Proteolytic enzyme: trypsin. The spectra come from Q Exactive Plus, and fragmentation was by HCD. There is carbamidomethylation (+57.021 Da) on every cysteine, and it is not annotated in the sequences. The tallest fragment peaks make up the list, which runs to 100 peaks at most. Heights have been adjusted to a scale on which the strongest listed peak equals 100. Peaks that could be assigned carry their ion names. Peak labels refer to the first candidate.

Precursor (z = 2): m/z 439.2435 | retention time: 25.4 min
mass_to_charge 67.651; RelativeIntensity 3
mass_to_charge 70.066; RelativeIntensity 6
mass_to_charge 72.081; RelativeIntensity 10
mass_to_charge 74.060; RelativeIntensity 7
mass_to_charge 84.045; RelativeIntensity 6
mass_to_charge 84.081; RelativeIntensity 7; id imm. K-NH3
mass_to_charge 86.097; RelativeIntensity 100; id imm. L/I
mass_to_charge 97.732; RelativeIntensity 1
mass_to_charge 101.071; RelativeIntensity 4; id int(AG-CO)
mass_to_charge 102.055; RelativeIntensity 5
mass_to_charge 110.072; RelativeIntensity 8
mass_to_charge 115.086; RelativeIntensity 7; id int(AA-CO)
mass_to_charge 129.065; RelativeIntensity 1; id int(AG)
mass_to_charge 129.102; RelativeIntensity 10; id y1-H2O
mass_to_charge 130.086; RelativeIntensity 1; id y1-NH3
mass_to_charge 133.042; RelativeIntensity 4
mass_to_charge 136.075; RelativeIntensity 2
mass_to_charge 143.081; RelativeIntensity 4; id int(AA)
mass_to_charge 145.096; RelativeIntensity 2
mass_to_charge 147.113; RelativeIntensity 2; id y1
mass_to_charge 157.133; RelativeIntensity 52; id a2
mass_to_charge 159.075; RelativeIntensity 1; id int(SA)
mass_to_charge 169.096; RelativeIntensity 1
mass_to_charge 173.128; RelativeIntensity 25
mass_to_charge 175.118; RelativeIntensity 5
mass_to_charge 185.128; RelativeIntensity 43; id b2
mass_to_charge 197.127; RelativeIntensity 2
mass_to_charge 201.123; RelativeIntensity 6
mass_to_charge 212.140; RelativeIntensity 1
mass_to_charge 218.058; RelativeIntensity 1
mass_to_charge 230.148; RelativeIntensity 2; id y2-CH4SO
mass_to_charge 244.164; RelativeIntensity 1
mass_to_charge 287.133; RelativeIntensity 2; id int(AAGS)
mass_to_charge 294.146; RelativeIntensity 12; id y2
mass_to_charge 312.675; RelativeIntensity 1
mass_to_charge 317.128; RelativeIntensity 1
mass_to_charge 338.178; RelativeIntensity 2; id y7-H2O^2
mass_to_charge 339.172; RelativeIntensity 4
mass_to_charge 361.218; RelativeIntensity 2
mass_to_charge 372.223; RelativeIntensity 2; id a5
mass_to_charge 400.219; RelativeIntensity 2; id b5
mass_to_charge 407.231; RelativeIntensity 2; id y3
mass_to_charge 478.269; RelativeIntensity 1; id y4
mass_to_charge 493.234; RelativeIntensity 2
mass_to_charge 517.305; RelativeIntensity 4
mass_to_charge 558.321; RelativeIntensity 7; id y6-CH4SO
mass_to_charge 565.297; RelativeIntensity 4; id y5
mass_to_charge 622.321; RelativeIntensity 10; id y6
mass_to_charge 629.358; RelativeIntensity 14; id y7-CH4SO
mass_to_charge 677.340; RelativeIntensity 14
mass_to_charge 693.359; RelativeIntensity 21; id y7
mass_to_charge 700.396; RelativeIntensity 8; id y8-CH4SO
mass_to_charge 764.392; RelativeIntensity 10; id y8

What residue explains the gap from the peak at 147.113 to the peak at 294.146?
The two peaks differ by 147.033; this matches methionine (M) with oxidation, residue mass 147.035.

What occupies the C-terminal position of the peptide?
It is lysine (K).

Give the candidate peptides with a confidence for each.
LAAGSAIM[Oxidation]K
Chance of being right: 0.99

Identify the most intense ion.
m/z 86.097 corresponds to imm. L/I, i.e. the immonium ion of leucine or isoleucine.

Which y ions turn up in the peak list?
y1, y2, y3, y4, y5, y6, y7 and y8.

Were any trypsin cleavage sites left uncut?
No, none.

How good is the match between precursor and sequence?
Theoretical m/z = 439.2442, thus error = -1.6 ppm.